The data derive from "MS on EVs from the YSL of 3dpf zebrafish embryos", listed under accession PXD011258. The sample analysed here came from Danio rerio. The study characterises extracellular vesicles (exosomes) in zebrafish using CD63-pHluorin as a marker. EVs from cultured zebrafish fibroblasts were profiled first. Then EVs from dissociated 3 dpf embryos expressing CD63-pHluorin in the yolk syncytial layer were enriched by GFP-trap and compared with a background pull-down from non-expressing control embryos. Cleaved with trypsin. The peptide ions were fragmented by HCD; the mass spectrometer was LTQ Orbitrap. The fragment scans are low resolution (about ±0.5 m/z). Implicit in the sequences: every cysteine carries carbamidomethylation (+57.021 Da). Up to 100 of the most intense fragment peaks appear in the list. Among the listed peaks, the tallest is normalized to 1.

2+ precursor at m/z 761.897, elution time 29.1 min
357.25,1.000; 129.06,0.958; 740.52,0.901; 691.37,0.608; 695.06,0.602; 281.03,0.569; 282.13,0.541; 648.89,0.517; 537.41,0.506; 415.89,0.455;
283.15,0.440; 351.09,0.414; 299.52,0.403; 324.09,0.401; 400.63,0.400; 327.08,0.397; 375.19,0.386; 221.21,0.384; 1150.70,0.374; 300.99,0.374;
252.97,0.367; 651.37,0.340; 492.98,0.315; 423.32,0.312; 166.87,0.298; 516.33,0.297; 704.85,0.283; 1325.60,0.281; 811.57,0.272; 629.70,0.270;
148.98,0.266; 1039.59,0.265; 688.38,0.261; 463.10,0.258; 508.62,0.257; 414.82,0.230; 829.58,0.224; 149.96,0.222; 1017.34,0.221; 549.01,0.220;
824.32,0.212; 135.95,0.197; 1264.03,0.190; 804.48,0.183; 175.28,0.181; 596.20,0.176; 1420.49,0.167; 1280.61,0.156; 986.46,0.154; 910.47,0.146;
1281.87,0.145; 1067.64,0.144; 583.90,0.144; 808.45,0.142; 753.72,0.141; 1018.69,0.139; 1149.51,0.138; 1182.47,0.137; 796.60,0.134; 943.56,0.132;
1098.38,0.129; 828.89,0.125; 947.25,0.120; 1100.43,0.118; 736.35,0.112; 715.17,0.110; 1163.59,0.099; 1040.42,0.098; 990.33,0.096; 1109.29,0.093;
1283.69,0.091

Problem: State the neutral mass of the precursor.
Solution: From (m/z − 1.00728) × 2 we get 1521.779 Da.

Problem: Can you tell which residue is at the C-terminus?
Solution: The residue is lysine (K).

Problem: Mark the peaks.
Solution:
537.41 → y4
695.06 → y6 +AS
824.32 → y7 +E
1067.64 → y9 +KD
1280.61 → y11 +VN
704.85 → y12^2 +K
414.82 → b7^2
986.46 → b9 +AS
1149.51 → b10 +Y
129.06 → y1-H2O
1163.59 → y10-H2O
324.09 → b3-H2O
753.72 → p-NH3^2
135.95 → imm Y

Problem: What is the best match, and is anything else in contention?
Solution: NKVNKDEASYNLK [0.99]

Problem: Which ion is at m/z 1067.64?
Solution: Identity of m/z 1067.64: y9 - the last 9 residues (KDEASYNLK), charge 1+.

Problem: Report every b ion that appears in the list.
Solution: b7, b9 and b10.

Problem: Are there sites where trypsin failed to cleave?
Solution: 2 missed, following K2 and K5.